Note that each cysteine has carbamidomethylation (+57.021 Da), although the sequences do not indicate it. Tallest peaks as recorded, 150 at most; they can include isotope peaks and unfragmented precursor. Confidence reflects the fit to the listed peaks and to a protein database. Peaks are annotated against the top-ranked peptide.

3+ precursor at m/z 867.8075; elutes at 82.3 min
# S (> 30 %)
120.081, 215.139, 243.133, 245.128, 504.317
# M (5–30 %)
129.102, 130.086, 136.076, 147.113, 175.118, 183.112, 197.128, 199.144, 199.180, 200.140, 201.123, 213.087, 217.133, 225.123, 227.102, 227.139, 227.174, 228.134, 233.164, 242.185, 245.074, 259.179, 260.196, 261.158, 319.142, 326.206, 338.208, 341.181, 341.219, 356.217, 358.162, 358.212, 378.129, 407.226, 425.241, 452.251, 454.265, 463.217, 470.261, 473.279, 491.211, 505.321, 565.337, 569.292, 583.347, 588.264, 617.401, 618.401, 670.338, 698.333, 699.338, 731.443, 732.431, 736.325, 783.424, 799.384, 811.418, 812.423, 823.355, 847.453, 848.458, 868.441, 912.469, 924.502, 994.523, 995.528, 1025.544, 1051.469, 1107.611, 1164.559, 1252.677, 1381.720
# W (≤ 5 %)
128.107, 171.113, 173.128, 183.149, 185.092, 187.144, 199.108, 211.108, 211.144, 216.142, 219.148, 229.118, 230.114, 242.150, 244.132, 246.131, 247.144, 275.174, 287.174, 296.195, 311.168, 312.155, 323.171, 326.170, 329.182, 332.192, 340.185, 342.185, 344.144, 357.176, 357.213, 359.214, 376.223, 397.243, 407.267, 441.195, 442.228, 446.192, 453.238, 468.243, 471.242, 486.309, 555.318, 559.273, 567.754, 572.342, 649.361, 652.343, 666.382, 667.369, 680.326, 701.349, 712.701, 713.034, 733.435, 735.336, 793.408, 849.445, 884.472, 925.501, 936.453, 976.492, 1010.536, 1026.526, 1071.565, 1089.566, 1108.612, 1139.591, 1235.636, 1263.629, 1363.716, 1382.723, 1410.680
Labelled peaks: 120.081 = immonium F | 129.102 = y1-H2O | 130.086 = y1-NH3 | 147.113 = y1 | 171.113 = internal TP-CO | 183.149 = internal IP-CO | 185.092 = internal PD-CO | 199.108 = internal TP | 199.180 = internal LL-CO | 200.140 = internal LN-CO | 201.123 = internal LD-CO | 211.144 = internal IP | 213.087 = internal PD | 215.139 = a2 | 216.142 = a2 M+1 | 217.133 = internal PF-CO | 225.123 = b2-H2O | 227.174 = internal LL | 228.134 = internal LN | 229.118 = internal LD | 233.164 = internal LF-CO | 242.185 = y2-H2O | 243.133 = b2 | 245.074 = internal DE | 245.128 = internal PF | 246.131 = internal PF M+1 | 260.196 = y2 | 261.158 = internal LF | 326.170 = internal DIP | 329.182 = internal NLT | 338.208 = b3-H2O | 341.181 = internal PDK | 341.219 = internal LLN | 342.185 = internal PDK M+1 | 344.144 = internal DDI | 356.217 = b3 | 357.213 = internal DKL | 358.162 = internal LDE | 358.212 = internal IPF | 359.214 = internal IPF M+1 | 378.129 = internal FDD | 407.267 = y3 | 441.195 = internal DDIP | 442.228 = internal TPDK | 452.251 = b4-H2O | 453.238 = b4-NH3 | 454.265 = internal PDKL | 470.261 = b4 | 471.242 = internal LDEL | 486.309 = y4-H2O | 491.211 = internal LFDD | 504.317 = y4 | 505.321 = y4 M+1 | 565.337 = b5-H2O | 569.292 = internal PDKLD | 583.347 = b5 | 617.401 = y5 | 618.401 = y5 M+1 | 666.382 = b6-H2O | 667.369 = b6-NH3 | 698.333 = internal PDKLDE | 699.338 = internal PDKLDE M+1 | 732.431 = y6 | 733.435 = y6 M+1 | 847.453 = y7 | 848.458 = y7 M+1 | 994.523 = y8 | 995.528 = y8 M+1 | 1089.566 = b19-NH3^2 | 1107.611 = y9 | 1108.612 = y9 M+1 | 1252.677 = b11 | 1363.716 = b12-H2O | 1381.720 = b12 | 1382.723 = b12 M+1
Putative IDs:
1. ELLNLTPDKLDELLFDDIPFLK	99%
Elemental formula: C122H193N25O37
Calculated monoisotopic mass: 2600.3989 Da
Explained intensity: 68%
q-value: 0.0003
Protein: Arginine deiminase (arcA, Q73QJ2)
Protein positions: 24-45
Taxon: Treponema denticola
Order taken from the database: E1-L2, T6-D11

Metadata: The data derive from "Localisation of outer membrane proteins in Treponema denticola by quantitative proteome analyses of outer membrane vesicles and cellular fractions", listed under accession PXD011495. Sample source (organism): Treponema denticola ATCC 35405. Sample conditions: strain: ATCC 35405. The protease used was trypsin. Spectra from Q Exactive.